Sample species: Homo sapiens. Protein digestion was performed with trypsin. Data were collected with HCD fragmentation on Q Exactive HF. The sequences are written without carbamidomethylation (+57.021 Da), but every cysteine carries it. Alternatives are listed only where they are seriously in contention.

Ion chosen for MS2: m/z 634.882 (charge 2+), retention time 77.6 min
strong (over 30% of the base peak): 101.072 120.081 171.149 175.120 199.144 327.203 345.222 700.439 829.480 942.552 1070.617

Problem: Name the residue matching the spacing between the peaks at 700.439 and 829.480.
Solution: Between the peaks lies a gap of 129.041, matching glutamate (E), for which the residue mass is 129.043.

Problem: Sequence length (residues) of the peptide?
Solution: Residue count: 11.

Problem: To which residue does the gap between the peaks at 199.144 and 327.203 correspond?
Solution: A difference of 128.059 is observed; it matches glutamine (Q), residue mass 128.059.

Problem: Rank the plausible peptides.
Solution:
* VVQLEELLAVR (99%)

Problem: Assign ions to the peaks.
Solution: 175.120 is y1, 345.222 is y3, 700.439 is y6, 829.480 is y7, 942.552 is y8, 1070.617 is y9, 199.144 is b2, 327.203 is b3, 171.149 is a2, 101.072 is imm. Q

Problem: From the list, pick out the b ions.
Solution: b2 and b3.

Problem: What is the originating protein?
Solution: Dynein axonemal heavy chain 9 (DNAH9, Q9NYC9), residues 2134 to 2144; it is shared, with other genes numbering 1.

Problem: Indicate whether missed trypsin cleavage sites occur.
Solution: Count: 0.

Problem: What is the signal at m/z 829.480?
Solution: For m/z 829.480, the assignment is y7: the last 7 residues (EELLAVR), charge 1+.